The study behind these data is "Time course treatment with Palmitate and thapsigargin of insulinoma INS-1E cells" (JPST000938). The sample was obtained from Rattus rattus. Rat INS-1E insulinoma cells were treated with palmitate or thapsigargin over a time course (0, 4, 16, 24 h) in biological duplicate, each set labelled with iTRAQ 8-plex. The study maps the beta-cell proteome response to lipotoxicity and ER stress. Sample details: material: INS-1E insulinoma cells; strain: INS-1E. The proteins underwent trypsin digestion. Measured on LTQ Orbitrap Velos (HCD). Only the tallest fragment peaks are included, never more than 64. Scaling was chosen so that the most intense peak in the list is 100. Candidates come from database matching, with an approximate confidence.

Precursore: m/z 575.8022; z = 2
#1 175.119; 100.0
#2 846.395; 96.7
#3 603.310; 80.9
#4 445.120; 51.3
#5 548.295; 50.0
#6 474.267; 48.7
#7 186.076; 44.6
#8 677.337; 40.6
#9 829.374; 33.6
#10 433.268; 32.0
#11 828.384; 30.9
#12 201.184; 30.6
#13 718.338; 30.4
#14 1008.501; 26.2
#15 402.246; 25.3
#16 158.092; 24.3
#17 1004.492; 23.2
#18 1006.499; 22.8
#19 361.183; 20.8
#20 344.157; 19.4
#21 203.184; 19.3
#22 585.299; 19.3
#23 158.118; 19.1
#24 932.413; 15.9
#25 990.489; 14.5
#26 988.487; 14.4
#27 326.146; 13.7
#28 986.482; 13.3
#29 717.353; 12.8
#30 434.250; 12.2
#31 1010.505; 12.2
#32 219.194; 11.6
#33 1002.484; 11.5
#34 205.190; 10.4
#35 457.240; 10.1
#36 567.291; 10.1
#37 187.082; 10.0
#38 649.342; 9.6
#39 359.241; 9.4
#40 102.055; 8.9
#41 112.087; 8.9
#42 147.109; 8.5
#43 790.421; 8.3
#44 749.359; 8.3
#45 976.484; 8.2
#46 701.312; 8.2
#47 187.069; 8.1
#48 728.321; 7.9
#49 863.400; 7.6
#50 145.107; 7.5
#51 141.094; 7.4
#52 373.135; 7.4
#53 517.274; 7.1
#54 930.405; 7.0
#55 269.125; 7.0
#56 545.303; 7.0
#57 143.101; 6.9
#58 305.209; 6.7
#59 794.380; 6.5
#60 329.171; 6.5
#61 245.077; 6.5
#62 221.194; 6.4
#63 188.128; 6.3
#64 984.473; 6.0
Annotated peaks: 175.12 y_1+, 603.31 y_5+, 548.30 b_2+, 474.27 y_4+, 677.34 b_3+, 433.27 b_1+, 718.34 y_6+, 158.09 y_1-NH3+, 361.18 y_3+, 344.16 y_3-NH3+, 585.30 y_5-H2O+, 457.24 y_4-NH3+, 567.29 precursor-NH3++, 649.34 a_3+, 102.06 immonium E, 112.09 immonium R-NH3, 790.42 b_4+, 976.48 b_6+, 701.31 y_6-NH3+, 187.07 int GE, 305.21 whole tag, 245.08 int DE
ID: (itraq8)-QDELGER
Match confidence: very high, 99%
Precursor mass error: -3.0 ppm
Matched intensity: 44%
Backbone bonds with an ion: 5 of 6
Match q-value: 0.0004
Precursor neutral mass: 1149.590 Da
Residues whose order the peaks leave open: G5-E6